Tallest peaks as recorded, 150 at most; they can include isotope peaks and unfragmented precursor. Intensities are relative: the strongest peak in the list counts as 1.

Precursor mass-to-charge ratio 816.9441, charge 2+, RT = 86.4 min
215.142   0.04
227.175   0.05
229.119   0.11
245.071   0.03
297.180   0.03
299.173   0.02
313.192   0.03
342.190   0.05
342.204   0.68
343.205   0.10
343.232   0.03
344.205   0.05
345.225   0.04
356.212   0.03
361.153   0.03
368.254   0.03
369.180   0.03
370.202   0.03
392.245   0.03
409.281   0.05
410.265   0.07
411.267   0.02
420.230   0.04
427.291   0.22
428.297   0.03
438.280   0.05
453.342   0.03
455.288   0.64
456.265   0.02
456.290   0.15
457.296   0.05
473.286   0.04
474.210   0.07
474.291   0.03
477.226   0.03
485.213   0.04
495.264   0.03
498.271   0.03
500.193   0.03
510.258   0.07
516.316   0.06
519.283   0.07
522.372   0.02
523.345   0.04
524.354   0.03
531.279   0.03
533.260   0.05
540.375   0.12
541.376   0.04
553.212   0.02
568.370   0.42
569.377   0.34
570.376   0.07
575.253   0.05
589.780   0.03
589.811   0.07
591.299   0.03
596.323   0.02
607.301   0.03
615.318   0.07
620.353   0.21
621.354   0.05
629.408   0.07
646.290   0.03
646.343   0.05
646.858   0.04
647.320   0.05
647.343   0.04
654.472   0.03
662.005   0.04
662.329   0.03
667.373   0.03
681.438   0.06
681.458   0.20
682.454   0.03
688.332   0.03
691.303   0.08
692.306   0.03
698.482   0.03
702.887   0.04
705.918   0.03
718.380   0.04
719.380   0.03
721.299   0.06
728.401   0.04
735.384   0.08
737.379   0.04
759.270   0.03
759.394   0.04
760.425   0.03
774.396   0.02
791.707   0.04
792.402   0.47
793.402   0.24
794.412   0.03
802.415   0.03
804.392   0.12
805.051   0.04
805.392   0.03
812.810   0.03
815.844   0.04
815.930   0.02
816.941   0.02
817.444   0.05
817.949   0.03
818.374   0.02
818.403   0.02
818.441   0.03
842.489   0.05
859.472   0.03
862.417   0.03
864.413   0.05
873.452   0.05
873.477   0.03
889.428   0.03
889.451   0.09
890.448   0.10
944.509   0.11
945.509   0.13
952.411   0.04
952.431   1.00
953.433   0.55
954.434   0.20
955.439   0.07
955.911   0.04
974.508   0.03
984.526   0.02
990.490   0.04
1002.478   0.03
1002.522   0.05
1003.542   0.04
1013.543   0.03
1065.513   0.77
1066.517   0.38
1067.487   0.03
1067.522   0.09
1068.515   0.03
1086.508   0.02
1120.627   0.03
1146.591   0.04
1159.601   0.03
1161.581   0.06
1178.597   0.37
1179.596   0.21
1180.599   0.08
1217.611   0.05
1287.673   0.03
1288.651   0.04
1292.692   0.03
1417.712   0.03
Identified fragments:
y3 345.225
y4 473.286
y5 620.353
y6 735.384
y7 792.402
y8 952.431
y9 1065.513
y9 2+ 533.260
y10 1178.597
y10 2+ 589.811
y11 2+ 646.343
y12 2+ 702.887
b2 229.119
b3 342.204
b4 455.288
b5 568.370
b6 681.458
b9 1013.543
b11 1288.651
y4-NH3 456.265
y7-H2O 774.396
y10-NH3 1161.581
a4 427.291
a5 540.375
precursor 2+ 816.941
int(LL) 227.175
int(QAV) 299.173
int(LLLI) 453.342
b3 isotope 343.205
b3 2nd isotope 344.205
a4 isotope 428.297
b4 isotope 456.290
b4 2nd isotope 457.296
y4 isotope 474.291
a5 isotope 541.376
y5 isotope 621.354
y7 isotope 793.402
y7 2nd isotope 794.412
y8 isotope 953.433
y8 2nd isotope 954.434
y8 3rd isotope 955.439
y9 isotope 1066.517
y9 2nd isotope 1067.522
y10 isotope 1179.596
y10 2nd isotope 1180.599
Putative peptide: IDLLLIC[Carbamidomethyl]GDFQAVR
Probability correct: 99%
Other possibilities: nothing close
PTMs: carbamidomethylation on C7
Formula: C73H121N19O21S
Explained intensity: 64%
Bond coverage: 10 of 13
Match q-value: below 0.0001
Another precursor seems to contribute: TIAEC[Carbamidomethyl]LADELINAAK, 2+, precursor 816.42. Ions: y5 516.316, b5 575.253, b6 688.332, y9 944.509

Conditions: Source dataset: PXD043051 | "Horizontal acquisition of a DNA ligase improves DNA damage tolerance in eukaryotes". Material from Adineta vaga was analysed. Sample conditions: material: whole animal soluble protein extract. The peptides come from proteins digested with trypsin. What were the spectra measured on? timsTOF Pro.